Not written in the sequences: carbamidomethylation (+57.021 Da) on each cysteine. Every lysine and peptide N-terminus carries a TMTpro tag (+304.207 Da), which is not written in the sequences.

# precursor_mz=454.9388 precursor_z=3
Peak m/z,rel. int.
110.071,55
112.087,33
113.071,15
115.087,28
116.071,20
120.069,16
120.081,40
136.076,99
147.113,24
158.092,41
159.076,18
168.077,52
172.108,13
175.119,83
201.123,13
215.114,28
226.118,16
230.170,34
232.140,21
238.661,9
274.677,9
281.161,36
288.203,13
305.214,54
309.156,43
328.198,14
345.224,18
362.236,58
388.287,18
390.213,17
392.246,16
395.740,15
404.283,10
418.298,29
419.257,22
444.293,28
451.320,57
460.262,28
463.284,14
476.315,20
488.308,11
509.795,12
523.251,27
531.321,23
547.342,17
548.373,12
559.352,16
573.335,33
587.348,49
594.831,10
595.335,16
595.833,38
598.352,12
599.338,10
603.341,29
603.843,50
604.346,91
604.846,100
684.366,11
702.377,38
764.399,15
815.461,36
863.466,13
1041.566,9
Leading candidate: SRLEEVLGR
Certainty: firm, 99%
Not ruled out: none
Explained intensity: 29%; Cleavages seen: 8 of 8; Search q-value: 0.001; Source protein: Myomegalin (PDE4DIP, Q5VU43); Location: 915-923; Species: Homo sapiens
Matched peaks:
imm(R-NH3)	112.087
y1-NH3	158.092
y1	175.119
y2-NH3	215.114
y2	232.140
b2^2	274.677
intact tag	305.214
y3-NH3	328.198
y3	345.224
b1	392.246
b4^2	395.740
y4	444.293
b5^2	460.262
b6^2	509.795
b2-NH3	531.321
y5	573.335
y6-H2O	684.366
y6	702.377
y7	815.461

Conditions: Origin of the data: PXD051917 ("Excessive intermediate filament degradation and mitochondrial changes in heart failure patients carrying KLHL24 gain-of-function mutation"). The sample originates from Homo sapiens. The proteins had been digested by trypsin. The instrument in this experiment was Orbitrap Exploris 480; ions were fragmented by HCD.